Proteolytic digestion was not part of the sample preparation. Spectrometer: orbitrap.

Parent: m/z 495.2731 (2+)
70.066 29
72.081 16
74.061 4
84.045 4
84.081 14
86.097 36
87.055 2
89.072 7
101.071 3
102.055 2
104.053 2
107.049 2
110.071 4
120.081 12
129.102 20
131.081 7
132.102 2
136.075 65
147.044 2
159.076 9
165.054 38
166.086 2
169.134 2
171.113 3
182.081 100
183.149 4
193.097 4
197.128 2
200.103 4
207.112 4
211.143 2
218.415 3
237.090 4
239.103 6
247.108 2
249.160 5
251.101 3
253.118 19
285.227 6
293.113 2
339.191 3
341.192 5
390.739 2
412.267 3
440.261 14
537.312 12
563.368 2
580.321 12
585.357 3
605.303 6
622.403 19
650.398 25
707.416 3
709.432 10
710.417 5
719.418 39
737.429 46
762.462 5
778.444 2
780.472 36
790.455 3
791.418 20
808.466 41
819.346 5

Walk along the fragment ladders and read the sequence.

The uncharged mass of the precursor at m/z 495.2731 (2+) is 988.532 Da.

b series (read from the N-terminus; start 1.007, a proton):
b 341.192: +340.185 = an unassigned stretch
b 440.261: +99.069 = V
b 537.312: +97.051 = P
b 650.398: +113.086 = L/I
b 737.429: +87.031 = S
b 808.466: +71.037 = A
Whole peptide (MH+, less water) minus the last b ion: 163.06 = Y

These singly charged ions give only part of the sequence: <340.185>VPLSAY. L is written for L/I.

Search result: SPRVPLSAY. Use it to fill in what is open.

SPR accounts for the 340.185 gap (calc. 340.186).
Peptide mass: 988.534 Da (calculated).

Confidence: confident
Fragment assignments:
70.07	imm. P
72.08	imm. V
86.10	imm. L/I
131.08	int. SA-28
136.08	imm. Y
159.08	int. SA
169.13	int. VP-28
182.08	y1
183.15	int. PL-28
197.13	int. VP
211.14	int. PL
253.12	y2
341.19	b3
412.27	a4
440.26	b4
537.31	b5
563.37	int. PRVPL
622.40	a6
650.40	b6
709.43	a7
719.42	b7-18
737.43	b7
780.47	a8
790.46	b8-18
808.47	b8